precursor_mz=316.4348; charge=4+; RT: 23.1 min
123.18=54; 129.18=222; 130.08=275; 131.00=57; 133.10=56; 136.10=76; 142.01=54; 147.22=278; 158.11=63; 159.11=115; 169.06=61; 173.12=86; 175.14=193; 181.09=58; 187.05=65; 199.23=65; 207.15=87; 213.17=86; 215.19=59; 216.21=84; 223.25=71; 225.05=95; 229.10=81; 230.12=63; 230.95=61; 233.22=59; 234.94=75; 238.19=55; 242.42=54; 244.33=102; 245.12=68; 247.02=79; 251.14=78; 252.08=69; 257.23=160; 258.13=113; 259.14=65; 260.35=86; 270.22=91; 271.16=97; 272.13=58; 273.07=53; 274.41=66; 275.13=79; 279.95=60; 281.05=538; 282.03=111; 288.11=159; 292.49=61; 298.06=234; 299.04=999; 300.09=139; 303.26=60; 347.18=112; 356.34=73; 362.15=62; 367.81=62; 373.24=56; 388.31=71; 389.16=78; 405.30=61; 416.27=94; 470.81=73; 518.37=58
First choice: VTSQLHHLSIK
Probability: 99%
Other contenders: n/a
Modifications: none | Intensity explained: 30% | Protein: Liprin-beta-2 (PPFIBP2, Q8ND30) | Location: 674-684 | Species: Homo sapiens | Order not fixed by the main ion series: V1-S3, L5-H6, H7-L8, S9-I10
Fragment assignments: 299.04 = y5²⁺, 147.22 = y1, 129.18 = y1-H2O, 288.11 = b3, 347.18 = y3, 416.27 = b4, 270.22 = b3-H2O, 260.35 = y2 or a3, 173.12 = a2

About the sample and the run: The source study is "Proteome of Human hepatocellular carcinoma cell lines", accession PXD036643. Derived from Homo sapiens. The sample: run type: fraction series; strain: HCCLM3; material: cultured cells; health: hepatocellular carcinoma; medium: DMEM with 10% fetal bovine serum; extract: whole-cell lysate tryptic peptides, high-pH reversed-phase fractionated; fraction: 5. Proteins were digested with trypsin. How were the spectra acquired? On Q Exactive HF, using HCD. MS2 resolution: low (0.5 m/z tolerance).